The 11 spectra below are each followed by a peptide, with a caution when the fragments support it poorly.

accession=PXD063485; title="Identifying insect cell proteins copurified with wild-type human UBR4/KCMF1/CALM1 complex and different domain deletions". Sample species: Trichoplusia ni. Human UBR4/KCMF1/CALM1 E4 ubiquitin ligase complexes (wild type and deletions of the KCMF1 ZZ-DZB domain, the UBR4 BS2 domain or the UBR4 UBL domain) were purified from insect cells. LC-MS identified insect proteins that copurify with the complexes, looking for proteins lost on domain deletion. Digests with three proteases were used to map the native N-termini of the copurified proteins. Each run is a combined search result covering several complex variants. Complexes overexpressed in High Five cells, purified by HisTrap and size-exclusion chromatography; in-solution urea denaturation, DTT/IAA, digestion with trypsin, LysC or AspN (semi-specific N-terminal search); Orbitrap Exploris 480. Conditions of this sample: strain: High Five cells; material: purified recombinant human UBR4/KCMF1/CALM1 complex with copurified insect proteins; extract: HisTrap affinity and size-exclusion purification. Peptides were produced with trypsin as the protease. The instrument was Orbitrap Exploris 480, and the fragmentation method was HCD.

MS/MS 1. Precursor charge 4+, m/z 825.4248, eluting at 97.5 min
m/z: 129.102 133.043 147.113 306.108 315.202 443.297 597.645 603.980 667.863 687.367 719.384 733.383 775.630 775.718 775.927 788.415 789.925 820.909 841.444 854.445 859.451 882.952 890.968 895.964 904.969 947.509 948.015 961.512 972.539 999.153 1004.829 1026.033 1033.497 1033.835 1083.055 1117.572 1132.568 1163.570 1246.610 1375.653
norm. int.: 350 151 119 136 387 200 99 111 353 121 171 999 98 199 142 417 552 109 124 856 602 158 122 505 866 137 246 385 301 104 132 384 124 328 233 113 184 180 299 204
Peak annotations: 147.113 is y1 +K | 315.202 is y3 +PA | 443.297 is y4 +K | 687.367 is y6 +ED | 788.415 is y7 +T | 859.451 is y8 +A | 972.539 is y9 +L | 1132.568 is y10 +C(+57.02) | 1246.610 is y11 +N | 1375.653 is y12 +E | 667.863 is b12^2 | 733.383 is b13^2 +M | 789.925 is b14^2 +I | 854.445 is b15^2 +E | 904.969 is b16^2 +T | 961.512 is b17^2 +I | 1026.033 is b18^2 +E | 1083.055 is b19^2 +N | 775.718 is b20^3 +C(+57.02) | 129.102 is y1-H2O | 841.444 is y8-H2O | 895.964 is b16-H2O^2 | 133.043 is imm. C(cam)
Rank 1: RFLLNRSTTSSAMIETIENC(+57.02)LATEDKPAK as its M+2 isotope (high)
Chemical formula: C139H234N40O48S2

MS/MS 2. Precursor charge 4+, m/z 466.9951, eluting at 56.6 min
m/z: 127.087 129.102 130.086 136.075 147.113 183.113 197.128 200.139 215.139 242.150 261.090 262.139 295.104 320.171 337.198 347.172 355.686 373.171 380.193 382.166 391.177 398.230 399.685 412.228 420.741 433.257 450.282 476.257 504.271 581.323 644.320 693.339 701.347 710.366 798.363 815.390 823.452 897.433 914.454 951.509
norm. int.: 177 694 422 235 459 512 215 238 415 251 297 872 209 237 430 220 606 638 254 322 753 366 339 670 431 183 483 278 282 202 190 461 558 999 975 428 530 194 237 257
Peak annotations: 147.113 is y1 +K | 262.139 is y2 +D | 504.271 is y4 +IE | 644.320 is y6 +GT(-18.01) | 701.347 is y7 +G | 815.390 is y8 +N | 914.454 is y9 +V | 200.139 is b2 +KA | 337.198 is b3 +H | 450.282 is b4 +I | 581.323 is b5 +M | 710.366 is b6 +E | 355.686 is b6^2 | 823.452 is b7 +I | 412.228 is b7^2 | 951.509 is b8 +Q | 476.257 is b8^2 | 129.102 is y1-H2O | 130.086 is y1-NH3 | 373.171 is y3-H2O | 798.363 is y8-NH3 | 399.685 is y8-NH3^2 | 897.433 is y9-NH3 | 183.113 is b2-NH3 | 320.171 is b3-NH3 | 433.257 is b4-NH3 | 693.339 is b6-NH3 | 347.172 is b6-NH3^2 | 197.128 is T(-18.01)I internal | 242.150 is IQ internal | 261.090 is ME internal
Rank 1: KAHIMEIQVNGGT(-18.01)IEDK (fairly high)
Chemical formula: C80H133N23O26S

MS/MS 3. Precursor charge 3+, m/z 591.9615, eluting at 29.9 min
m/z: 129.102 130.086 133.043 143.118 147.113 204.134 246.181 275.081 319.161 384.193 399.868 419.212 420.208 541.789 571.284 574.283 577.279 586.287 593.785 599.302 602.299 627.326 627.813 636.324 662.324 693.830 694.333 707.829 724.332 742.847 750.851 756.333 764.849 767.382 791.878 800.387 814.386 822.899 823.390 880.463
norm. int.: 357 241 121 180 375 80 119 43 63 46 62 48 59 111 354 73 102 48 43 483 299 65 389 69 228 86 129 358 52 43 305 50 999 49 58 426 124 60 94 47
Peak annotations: 147.113 is y1 +K | 246.181 is y2 +V | 577.279 is y5 +GC(+57.02)N | 602.299 is y11^2 | 724.332 is y13^2 +ED | 571.284 is b4 | 541.789 is b9^2 | 599.302 is b10^2 +D | 627.813 is b11^2 +G | 707.829 is b12^2 +C(+57.02) | 764.849 is b13^2 +N | 814.386 is b14^2 +V | 129.102 is y1-H2O | 130.086 is y1-NH3 | 593.785 is y11-NH3^2 | 767.382 is b6-NH3 | 384.193 is b6-NH3^2 | 880.463 is b7-NH3 | 756.333 is b13-NH3^2 | 143.118 is a1 | 586.287 is parent-NH3^3 | 275.081 is C(+57.02)N internal | 133.043 is imm. C(cam)
Rank 1: (+57.02)-LREDGRLANDGC(+57.02)NVK (low); LRE(+57.02)DGRLANDGC(+57.02)NVK (very low)

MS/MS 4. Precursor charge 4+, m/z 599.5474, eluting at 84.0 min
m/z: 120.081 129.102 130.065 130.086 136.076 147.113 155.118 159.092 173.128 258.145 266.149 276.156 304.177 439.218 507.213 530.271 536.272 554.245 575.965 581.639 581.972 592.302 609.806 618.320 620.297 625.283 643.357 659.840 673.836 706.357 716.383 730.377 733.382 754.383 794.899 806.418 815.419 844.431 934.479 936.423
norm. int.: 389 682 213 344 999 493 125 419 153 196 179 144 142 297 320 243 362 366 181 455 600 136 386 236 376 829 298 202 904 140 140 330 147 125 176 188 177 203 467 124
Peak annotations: 147.113 is y1 +K | 276.156 is y2 +E | 439.218 is y3 +Y | 554.245 is y4 +D | 625.283 is y5 +A | 936.423 is y8 +ET(-18.01)V | 304.177 is b2 +FR | 530.271 is b4 +PE | 643.357 is b5 +L | 806.418 is b6 +Y | 934.479 is b7 +Q | 536.272 is b8^2 +H | 609.806 is b9^2 +F | 673.836 is b10^2 +Q | 730.377 is b11^2 +I | 794.899 is b12^2 +E | 129.102 is y1-H2O | 130.086 is y1-NH3 | 258.145 is y2-H2O | 120.081 is imm. F | 136.076 is imm. Y
Rank 1: FRPELYQHFQIET(-18.01)VADYEK (fairly high)
Chemical formula: C112H159N27O32

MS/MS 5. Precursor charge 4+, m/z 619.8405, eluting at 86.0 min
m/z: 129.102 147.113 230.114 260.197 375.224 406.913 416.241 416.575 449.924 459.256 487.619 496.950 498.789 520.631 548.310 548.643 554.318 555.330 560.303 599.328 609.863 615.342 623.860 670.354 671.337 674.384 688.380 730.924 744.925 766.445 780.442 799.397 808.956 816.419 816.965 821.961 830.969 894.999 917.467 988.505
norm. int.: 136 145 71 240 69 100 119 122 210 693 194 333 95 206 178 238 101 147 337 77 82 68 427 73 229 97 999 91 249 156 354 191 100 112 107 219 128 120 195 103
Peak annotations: 147.113 is y1 +K | 260.197 is y2 +L | 375.224 is y3 +D | 560.303 is y5 +GQ | 816.419 is y7 +QQ | 917.467 is y8 +T | 988.505 is y9 +A | 599.328 is b5 | 498.789 is b8^2 +IQR | 555.330 is b9^2 +L | 623.860 is b10^2 +H | 416.241 is b10^3 | 688.380 is b11^2 +E | 459.256 is b11^3 | 744.925 is b12^2 +L | 496.950 is b12^3 | 780.442 is b13^2 +A | 520.631 is b13^3 | 830.969 is b14^2 +T | 554.318 is b14^3 | 894.999 is b15^2 +Q | 129.102 is y1-H2O | 670.354 is y6-H2O | 671.337 is y6-NH3 | 799.397 is y7-NH3 | 821.961 is b14-H2O^2 | 615.342 is parent-H2O^4 | 230.114 is TQ internal | 416.575 is b10^3 isotope
Rank 1: (+43.01)-TRGQLIQRLHELATQQGQDLK (low)

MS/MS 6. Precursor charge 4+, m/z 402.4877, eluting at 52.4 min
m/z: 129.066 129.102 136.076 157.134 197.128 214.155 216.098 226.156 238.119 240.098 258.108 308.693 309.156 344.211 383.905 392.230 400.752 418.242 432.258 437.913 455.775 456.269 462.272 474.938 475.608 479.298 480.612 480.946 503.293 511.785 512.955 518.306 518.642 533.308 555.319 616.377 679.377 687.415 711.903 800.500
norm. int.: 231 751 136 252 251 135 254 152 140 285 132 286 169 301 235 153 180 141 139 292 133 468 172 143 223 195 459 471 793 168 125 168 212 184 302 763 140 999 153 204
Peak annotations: 432.258 is y3 +REK | 503.293 is y4 +A | 616.377 is y5 +L | 308.693 is y5^2 | 687.415 is y6 +A | 344.211 is y6^2 | 800.500 is y7 +L | 400.752 is y7^2 | 479.298 is b5 | 679.377 is b7 +AE | 129.102 is y1-H2O | 455.775 is y8-H2O^2 | 456.269 is y8-NH3^2 | 462.272 is b5-NH3 | 533.308 is b6-NH3 | 129.066 is GA internal | 238.119 is PT(-18.01)G internal | 240.098 is EQ-H2O internal | 258.108 is EQ internal | 309.156 is PT(-18.01)GA internal
Rank 1: KLPT(-18.01)GAEQLALAREK (medium)

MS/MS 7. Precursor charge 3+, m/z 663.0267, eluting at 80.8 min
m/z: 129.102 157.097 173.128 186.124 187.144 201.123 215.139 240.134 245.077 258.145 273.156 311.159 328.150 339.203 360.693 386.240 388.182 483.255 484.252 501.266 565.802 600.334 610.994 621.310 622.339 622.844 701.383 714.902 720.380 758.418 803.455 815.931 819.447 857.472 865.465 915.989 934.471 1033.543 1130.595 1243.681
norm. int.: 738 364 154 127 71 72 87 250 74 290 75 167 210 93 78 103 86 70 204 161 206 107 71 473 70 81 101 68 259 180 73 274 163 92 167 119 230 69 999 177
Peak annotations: 328.150 is y3 +PPD | 484.252 is y4 +R | 621.310 is y5 +H | 311.159 is y5^2 | 720.380 is y6 +V | 360.693 is y6^2 | 819.447 is y7 +V | 934.471 is y8 +D | 1033.543 is y9 +V | 1130.595 is y10 +P | 565.802 is y10^2 | 1243.681 is y11 +L | 622.339 is y11^2 | 714.902 is y13^2 +GK | 758.418 is y14^2 +S | 815.931 is y15^2 +D | 865.465 is y16^2 +V | 915.989 is y17^2 +T | 610.994 is y17^3 | 157.097 is b1 +(+43.01)-L | 258.145 is b2 +T | 857.472 is b8 | 240.134 is b2-H2O | 339.203 is b3-H2O | 129.102 is a1 | 173.128 is TV-CO internal | 186.124 is GK internal | 201.123 is TV internal | 273.156 is SGK internal | 386.240 is SGKL internal | 388.182 is DSGK internal | 622.844 is y11^2 isotope
Rank 1: (+43.01)-LTVDSGKLPVDVVHRPPD (fairly high)
Chemical formula: C87H143N25O28

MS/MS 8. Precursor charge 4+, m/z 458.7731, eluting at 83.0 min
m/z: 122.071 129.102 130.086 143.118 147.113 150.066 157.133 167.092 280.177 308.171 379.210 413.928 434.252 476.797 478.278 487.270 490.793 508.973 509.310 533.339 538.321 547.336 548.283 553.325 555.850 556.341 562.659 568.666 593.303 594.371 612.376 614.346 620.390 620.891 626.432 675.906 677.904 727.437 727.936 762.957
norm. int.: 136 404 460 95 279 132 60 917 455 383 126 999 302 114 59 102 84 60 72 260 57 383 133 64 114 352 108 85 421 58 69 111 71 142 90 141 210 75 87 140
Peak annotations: 147.113 is y1 +K | 626.432 is y5 | 620.390 is y10^2 | 413.928 is y10^3 | 677.904 is y11^2 +D | 727.437 is y12^2 +V | 762.957 is y13^2 +A | 508.973 is y13^3 | 308.171 is b2 +H(+57.02)L | 379.210 is b3 +A | 478.278 is b4 +V | 593.303 is b5 +D | 487.270 is b12^3 | 562.659 is b14^3 +LL | 129.102 is y1-H2O | 130.086 is y1-NH3 | 167.092 is a1 | 280.177 is a2 | 509.310 is y13^3 isotope | 727.936 is y12^2 isotope
Rank 1: H(+57.02)LAVDIRMVNPRLLK (low); (+57.02)-HLAVDIRMVNPRLLK (very low)

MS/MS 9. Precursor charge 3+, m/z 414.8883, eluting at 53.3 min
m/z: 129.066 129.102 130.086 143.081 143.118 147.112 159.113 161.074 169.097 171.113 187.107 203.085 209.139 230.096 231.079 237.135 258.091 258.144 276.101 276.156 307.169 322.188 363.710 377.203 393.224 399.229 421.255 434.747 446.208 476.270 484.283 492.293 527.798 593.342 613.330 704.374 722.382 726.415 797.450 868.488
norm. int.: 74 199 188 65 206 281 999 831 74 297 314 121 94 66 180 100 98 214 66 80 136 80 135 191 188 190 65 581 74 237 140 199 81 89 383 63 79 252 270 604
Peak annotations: 147.112 is y1 +K | 276.156 is y2 +E | 377.203 is y3 +T | 476.270 is y4 +V | 613.330 is y5 +H | 307.169 is y5^2 | 726.415 is y6 +L | 363.710 is y6^2 | 797.450 is y7 +A | 399.229 is y7^2 | 868.488 is y8 +A | 434.747 is y8^2 | 484.283 is y9^2 +V | 527.798 is y10^2 +S | 276.101 is b2 +(+57.02)-MS | 446.208 is b4 +VA | 129.102 is y1-H2O | 130.086 is y1-NH3 | 258.144 is y2-H2O | 258.091 is b2-H2O | 161.074 is a1 | 143.081 is AA internal | 143.118 is VA-CO internal | 159.113 is SV-CO internal | 169.097 is SV-H2O internal | 171.113 is VA internal | 187.107 is SV internal | 209.139 is HV-CO internal | 237.135 is HV internal | 322.188 is ALH internal | 393.224 is AALH internal | 421.255 is ALHV internal
Rank 1: (+57.02)-MSVAALHVTEK (fairly high)
Chemical formula: C53H91N15O17S

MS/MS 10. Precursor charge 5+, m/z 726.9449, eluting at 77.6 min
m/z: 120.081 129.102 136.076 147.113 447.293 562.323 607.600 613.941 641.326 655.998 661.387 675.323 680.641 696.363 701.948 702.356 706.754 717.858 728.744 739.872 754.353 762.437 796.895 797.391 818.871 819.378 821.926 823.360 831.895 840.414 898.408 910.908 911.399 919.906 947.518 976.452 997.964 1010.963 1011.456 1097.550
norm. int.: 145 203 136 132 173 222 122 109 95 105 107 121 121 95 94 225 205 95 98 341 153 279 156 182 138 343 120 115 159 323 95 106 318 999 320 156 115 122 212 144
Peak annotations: 147.113 is y1 +K | 447.293 is y4 +ATK | 562.323 is y5 +D | 661.387 is y6 +V | 762.437 is y7 +T | 947.518 is y9 +NA | 696.363 is y13^2 | 739.872 is y14^2 +S | 796.895 is y15^2 +N | 840.414 is y16^2 +S | 1097.550 is b9 | 675.323 is b11^2 +HD | 754.353 is b13^2 +SA | 818.871 is b14^2 +E | 919.906 is b16^2 +SD | 976.452 is b17^2 +L | 129.102 is y1-H2O | 831.895 is y16-NH3^2 | 910.908 is b16-H2O^2 | 911.399 is b16-NH3^2 | 1010.963 is b18-H2O^2 | 1011.456 is b18-NH3^2 | 120.081 is imm. F | 797.391 is y15^2 isotope
Rank 1: (+43.01)-DTVANRLFHHDSAESDLSNSEDTVNATVDATKK (very low)

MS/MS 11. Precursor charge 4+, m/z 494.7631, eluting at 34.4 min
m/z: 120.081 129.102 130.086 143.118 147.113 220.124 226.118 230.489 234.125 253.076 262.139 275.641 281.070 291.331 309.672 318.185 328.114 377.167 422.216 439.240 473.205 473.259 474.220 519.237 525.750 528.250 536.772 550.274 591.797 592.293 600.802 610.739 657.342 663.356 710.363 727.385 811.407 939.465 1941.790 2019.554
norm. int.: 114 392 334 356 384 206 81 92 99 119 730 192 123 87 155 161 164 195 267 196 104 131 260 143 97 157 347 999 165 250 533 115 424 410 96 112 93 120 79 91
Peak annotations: 147.113 is y1 +K | 262.139 is y2 +D | 377.167 is y3 +D | 474.220 is y4 +P | 536.772 is y9^2 | 600.802 is y10^2 +Q | 657.342 is y11^2 +L | 422.216 is b3 +(+57.02)-LHN | 550.274 is b4 +Q | 275.641 is b4^2 | 663.356 is b5 +L | 129.102 is y1-H2O | 130.086 is y1-NH3 | 591.797 is y10-H2O^2 | 592.293 is y10-NH3^2 | 143.118 is a1 | 328.114 is PDD internal
Rank 1: (+57.02)-LHNQLLQAQRDKPDDK (medium)